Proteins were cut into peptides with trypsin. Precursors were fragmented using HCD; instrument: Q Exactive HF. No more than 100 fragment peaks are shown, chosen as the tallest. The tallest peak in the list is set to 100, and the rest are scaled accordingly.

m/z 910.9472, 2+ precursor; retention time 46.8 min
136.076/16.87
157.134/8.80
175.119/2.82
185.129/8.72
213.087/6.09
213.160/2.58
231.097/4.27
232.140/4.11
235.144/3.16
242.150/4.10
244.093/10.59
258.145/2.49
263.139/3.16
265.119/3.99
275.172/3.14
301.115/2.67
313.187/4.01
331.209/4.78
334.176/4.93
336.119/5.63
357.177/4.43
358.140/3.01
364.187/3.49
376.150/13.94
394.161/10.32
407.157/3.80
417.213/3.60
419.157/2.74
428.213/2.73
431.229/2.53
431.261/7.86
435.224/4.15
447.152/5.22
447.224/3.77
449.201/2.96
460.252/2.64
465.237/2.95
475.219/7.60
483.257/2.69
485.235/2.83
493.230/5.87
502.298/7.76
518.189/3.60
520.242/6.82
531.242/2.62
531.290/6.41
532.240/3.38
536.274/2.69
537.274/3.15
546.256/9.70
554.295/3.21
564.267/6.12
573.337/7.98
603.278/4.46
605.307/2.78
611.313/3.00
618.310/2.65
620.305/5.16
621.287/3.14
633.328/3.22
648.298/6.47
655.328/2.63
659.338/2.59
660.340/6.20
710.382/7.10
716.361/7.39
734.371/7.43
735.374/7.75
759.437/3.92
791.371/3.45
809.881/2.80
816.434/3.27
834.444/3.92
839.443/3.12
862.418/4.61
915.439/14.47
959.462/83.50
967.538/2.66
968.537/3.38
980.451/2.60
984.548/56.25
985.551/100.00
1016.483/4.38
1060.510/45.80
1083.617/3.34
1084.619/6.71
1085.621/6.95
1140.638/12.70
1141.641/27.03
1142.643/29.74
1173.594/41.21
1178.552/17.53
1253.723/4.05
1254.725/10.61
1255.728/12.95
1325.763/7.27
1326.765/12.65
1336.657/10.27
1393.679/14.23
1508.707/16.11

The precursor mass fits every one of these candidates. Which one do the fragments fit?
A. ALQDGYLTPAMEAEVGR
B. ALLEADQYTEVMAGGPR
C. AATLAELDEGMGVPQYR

A.

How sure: 0.99
Assignments:
136.076 imm Y
157.134 a2
175.119 y1
185.129 b2
232.140 y2
301.115 internal-QDG
313.187 b3
331.209 y3
334.176 internal-GYL
336.119 internal-DGY
357.177 internal-LQD
428.213 b4
435.224 internal-GYLT
449.201 internal-DGYL
460.252 y4
485.235 b5
531.290 y5
620.305 a6
648.298 b6
791.371 y7
809.881 y15-H2O++
959.462 y9
1060.510 y10
1173.594 y11
1336.657 y12
1393.679 y13
1508.707 y14